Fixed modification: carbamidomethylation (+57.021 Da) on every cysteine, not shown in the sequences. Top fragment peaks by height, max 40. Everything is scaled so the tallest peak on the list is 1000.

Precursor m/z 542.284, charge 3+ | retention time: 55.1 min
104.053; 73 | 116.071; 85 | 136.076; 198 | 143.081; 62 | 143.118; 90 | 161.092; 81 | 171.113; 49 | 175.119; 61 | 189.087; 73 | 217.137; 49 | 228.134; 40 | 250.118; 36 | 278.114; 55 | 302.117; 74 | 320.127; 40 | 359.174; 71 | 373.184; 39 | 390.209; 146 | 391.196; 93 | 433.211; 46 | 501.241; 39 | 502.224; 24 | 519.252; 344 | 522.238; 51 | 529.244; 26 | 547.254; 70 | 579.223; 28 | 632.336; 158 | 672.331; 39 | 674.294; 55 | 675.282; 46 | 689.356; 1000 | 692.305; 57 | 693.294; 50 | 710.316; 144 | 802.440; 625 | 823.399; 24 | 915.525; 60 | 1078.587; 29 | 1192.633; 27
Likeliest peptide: STMINYLLGLENTR (confidence 0.99)
Calculated mass: 1623.8290 Da; Share of listed intensity explained: 93%; Cleavages seen: 11 of 13; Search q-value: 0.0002; Source protein: Sarcalumenin (SRL, Q86TD4); Species: Homo sapiens; Stretches of unproven order: S1-T2, N12-T13
Peak identities:
104.053	immonium M
136.076	immonium Y
143.118	int. LG-CO
161.092	a2
171.113	int. LG
175.119	y1
189.087	b2
228.134	int. IN
250.118	int. NY-CO
278.114	int. NY
302.117	b3-H2O
320.127	b3
359.174	int. MIN
373.184	y3-NH3
390.209	y3
391.196	int. INY
433.211	b4
501.241	y4-H2O
502.224	y4-NH3
519.252	y4
522.238	int. MINY
529.244	b5-H2O
547.254	b5
632.336	y5
672.331	y6-NH3
689.356	y6
692.305	b6-H2O
693.294	b6-NH3
710.316	b6
802.440	y7
823.399	b7
915.525	y8
1078.587	y9
1192.633	y10

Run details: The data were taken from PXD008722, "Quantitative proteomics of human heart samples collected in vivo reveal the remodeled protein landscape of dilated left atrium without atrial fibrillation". The analysed material came from Homo sapiens. Sample conditions: material: right atrium biopsy; clinical group: mitral valve regurgitation; fraction: 6. Digestion was done with trypsin. The instrument in this experiment was Q Exactive; ions were fragmented by HCD.